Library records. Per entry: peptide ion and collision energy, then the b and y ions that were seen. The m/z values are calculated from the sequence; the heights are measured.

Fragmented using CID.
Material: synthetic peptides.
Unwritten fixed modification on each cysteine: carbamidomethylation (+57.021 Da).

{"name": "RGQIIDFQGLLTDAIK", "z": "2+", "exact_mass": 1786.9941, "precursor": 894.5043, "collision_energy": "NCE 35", "peak_list": [[260.197, 2, "y2"], [331.234, 15, "y3"], [342.188, 2, "b3"], [415.753, 1, "y8²⁺"], [446.261, 6, "y4"], [455.272, 7, "b4"], [479.759, 1, "b8²⁺"], [479.782, 1, "y9²⁺"], [508.270, 18, "b9²⁺"], [547.309, 15, "y5"], [553.316, 2, "y10²⁺"], [564.812, 16, "b10²⁺"], [568.357, 21, "b5"], [621.354, 10, "b11²⁺"], [660.393, 13, "y6"], [667.372, 4, "y12²⁺"], [671.878, 12, "b12²⁺"], [683.383, 100, "b6"], [723.914, 1, "y13²⁺"], [729.391, 13, "b13²⁺"], [764.910, 19, "b14²⁺"], [773.477, 3, "y7"], [787.943, 2, "y14²⁺"], [816.454, 1, "y15²⁺"], [830.452, 27, "b7"], [830.498, 27, "y8"], [958.510, 31, "b8"], [958.557, 31, "y9"], [1015.532, 30, "b9"], [1105.625, 60, "y10"], [1128.616, 56, "b10"], [1220.652, 8, "y11"], [1241.700, 28, "b11"], [1333.736, 3, "y12"], [1342.748, 9, "b12"], [1446.820, 1, "y13"], [1457.775, 37, "b13"], [1528.812, 24, "b14"], [1574.879, 1, "y14"], [1631.900, 2, "y15"], [1641.896, 19, "b15"]]}

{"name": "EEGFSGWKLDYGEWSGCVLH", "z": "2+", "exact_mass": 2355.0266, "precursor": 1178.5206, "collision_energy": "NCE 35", "peak_list": [[368.229, 2, "y3"], [463.182, 1, "b4"], [528.260, 3, "y4"], [550.214, 1, "b5"], [575.264, 1, "b10²⁺"], [585.281, 12, "y5"], [604.264, 1, "y10²⁺"], [607.236, 2, "b6"], [661.777, 1, "y11²⁺"], [672.313, 20, "y6"], [685.307, 2, "b12²⁺"], [718.319, 1, "y12²⁺"], [749.828, 2, "b13²⁺"], [782.367, 7, "y13²⁺"], [793.315, 9, "b7"], [842.868, 3, "b14²⁺"], [858.393, 37, "y7"], [875.406, 5, "y14²⁺"], [886.384, 2, "b15²⁺"], [903.917, 16, "y15²⁺"], [914.894, 2, "b16²⁺"], [921.410, 7, "b8"], [987.435, 11, "y8"], [994.910, 4, "b17²⁺"], [1034.494, 23, "b9"], [1044.444, 55, "b18²⁺"], [1044.457, 55, "y9"], [1100.986, 5, "b19²⁺"], [1113.999, 15, "y19²⁺"], [1149.521, 67, "b10"], [1207.520, 100, "y10"], [1312.584, 20, "b11"], [1322.547, 65, "y11"], [1369.606, 4, "b12"], [1435.631, 64, "y12"], [1498.649, 19, "b13"], [1563.726, 39, "y13"], [1684.728, 14, "b14"], [1749.805, 7, "y14"], [1771.760, 6, "b15"], [1806.827, 7, "y15"], [1828.781, 4, "b16"], [1893.859, 5, "y16"], [1988.812, 3, "b17"]]}

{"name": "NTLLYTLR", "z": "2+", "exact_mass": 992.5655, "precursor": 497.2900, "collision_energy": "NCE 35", "peak_list": [[175.119, 3, "y1"], [216.098, 38, "b2"], [288.203, 8, "y2"], [329.182, 41, "b3"], [333.203, 1, "y5²⁺"], [389.251, 21, "y3"], [440.269, 5, "y7²⁺"], [442.266, 51, "b4"], [552.314, 81, "y4"], [605.329, 10, "b5"], [665.398, 100, "y5"], [706.377, 5, "b6"], [778.482, 94, "y6"], [819.461, 3, "b7"], [879.530, 1, "y7"]]}

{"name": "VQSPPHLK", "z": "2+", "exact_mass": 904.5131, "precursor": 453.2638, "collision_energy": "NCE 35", "peak_list": [[147.113, 3, "y1"], [228.134, 29, "b2"], [260.197, 25, "y2"], [296.184, 1, "y5²⁺"], [315.166, 14, "b3"], [339.700, 3, "y6²⁺"], [380.211, 1, "b7²⁺"], [397.256, 4, "y3"], [403.730, 7, "y7²⁺"], [412.219, 3, "b4"], [494.309, 4, "y4"], [509.272, 2, "b5"], [591.361, 36, "y5"], [646.331, 2, "b6"], [678.393, 100, "y6"], [759.415, 4, "b7"], [806.452, 1, "y7"]]}

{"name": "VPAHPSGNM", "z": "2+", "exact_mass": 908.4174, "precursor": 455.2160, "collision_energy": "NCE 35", "peak_list": [[150.058, 7, "y1"], [197.128, 3, "b2"], [203.116, 1, "b4²⁺"], [251.642, 1, "b5²⁺"], [264.101, 10, "y2"], [268.166, 1, "b3"], [295.158, 1, "b6²⁺"], [321.123, 2, "y3"], [323.669, 2, "b7²⁺"], [357.155, 1, "y7²⁺"], [380.690, 31, "b8²⁺"], [405.682, 100, "y8²⁺"], [502.277, 2, "b5"], [505.208, 35, "y5"], [589.309, 5, "b6"], [642.266, 2, "y6"], [646.331, 64, "b7"], [713.304, 15, "y7"], [760.374, 27, "b8"], [810.356, 22, "y8"]]}